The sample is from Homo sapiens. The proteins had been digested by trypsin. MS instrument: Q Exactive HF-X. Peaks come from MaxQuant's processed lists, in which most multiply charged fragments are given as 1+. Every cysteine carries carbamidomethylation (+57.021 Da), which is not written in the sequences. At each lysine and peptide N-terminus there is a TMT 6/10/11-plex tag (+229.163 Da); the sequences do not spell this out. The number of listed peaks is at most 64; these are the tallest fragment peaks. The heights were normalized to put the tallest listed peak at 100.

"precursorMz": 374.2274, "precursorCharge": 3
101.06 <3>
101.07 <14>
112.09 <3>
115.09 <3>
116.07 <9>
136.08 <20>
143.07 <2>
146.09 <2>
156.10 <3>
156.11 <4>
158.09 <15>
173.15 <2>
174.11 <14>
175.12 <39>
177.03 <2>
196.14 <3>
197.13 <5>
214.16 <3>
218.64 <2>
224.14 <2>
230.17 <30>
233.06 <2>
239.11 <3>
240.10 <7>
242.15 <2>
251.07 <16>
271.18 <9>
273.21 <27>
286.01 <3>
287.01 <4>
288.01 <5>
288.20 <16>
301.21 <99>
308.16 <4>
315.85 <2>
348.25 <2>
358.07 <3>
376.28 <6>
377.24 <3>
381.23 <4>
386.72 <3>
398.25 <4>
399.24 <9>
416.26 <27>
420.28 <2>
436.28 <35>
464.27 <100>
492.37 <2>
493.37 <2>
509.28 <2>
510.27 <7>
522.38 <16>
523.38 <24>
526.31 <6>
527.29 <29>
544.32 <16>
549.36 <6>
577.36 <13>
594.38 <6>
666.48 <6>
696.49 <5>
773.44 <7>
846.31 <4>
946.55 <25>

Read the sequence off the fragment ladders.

The uncharged mass of the precursor at m/z 374.2274 (3+) is 1119.660 Da.

Series: y; read from: C-terminus; start: water plus a proton (19.018):
y1 175.12: +156.10 = R
y2 288.20: +113.08 = L/I
y3 416.26: +128.06 = Q
y4 544.32: +128.06 = Q
From the final y ion to the full peptide (MH+): 576.35 = an unassigned stretch

Beginning at a proton (1.007), read the b ions from the N-terminus:
b1 301.21: +300.20 = A with the terminal +229.16
b2 464.27: +163.06 = Y
b3 577.36: +113.09 = L/I
b? 946.55: +369.19 = an unassigned stretch
Final b -> MH+ less water: 156.11 = R

Answer: the peptide is AYLQQLR, with calculated mass 1119.660 Da. Telling L from I takes more than these masses.

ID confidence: secure
Ion assignments:
464.27  b2
301.21  b1
175.12  y1
436.28  a2
230.17  whole tag
527.29  y4-NH3
416.26  y3
273.21  a1
946.55  b6
136.08  imm. Y
544.32  y4
288.20  y2
158.09  y1-NH3
101.07  imm. Q
577.36  b3
271.18  y2-NH3
399.24  y3-NH3
526.31  y4-H2O
549.36  a3
398.25  y3-H2O
214.16  LQ-CO internal
112.09  imm. R-NH3
242.15  LQ internal